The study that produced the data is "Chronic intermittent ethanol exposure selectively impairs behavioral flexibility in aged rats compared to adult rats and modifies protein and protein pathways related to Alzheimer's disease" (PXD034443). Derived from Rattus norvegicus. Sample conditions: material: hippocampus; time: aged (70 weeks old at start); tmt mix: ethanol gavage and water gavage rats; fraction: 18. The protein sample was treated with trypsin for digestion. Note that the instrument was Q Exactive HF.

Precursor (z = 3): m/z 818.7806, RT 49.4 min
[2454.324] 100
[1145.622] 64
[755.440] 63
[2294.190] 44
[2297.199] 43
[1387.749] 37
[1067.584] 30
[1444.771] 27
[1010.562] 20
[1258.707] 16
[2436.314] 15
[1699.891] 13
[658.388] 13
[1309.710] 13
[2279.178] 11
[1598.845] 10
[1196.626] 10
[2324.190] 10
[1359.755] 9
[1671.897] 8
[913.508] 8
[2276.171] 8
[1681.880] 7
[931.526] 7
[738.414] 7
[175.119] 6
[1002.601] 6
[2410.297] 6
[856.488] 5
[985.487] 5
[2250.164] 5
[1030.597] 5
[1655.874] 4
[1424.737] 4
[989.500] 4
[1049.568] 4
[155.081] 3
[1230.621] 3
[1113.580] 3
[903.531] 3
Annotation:
175.119,y1
658.388,y6
755.440,y7
856.488,y8
913.508,y9
1010.562,y10
1067.584,y11
1196.626,y12
1309.710,y13
1424.737,y14
931.526,b6
1030.597,b7
1145.622,b8
1258.707,b9
1387.749,b10
1444.771,b11
1598.845,b13
1699.891,b14
738.414,y7-NH3
1049.568,y11-H2O
1681.880,b14-H2O
903.531,a6
1002.601,a7
1359.755,a10
1671.897,a14
2454.324,p
155.081,internal GP
Putative peptide: [+304.2071]-SR[+14.0157]GPSQVDLEGPGTPPTTLAR
Match confidence: 80%
Other contenders: something unlisted, 20%
Observed mass: 2453.320 Da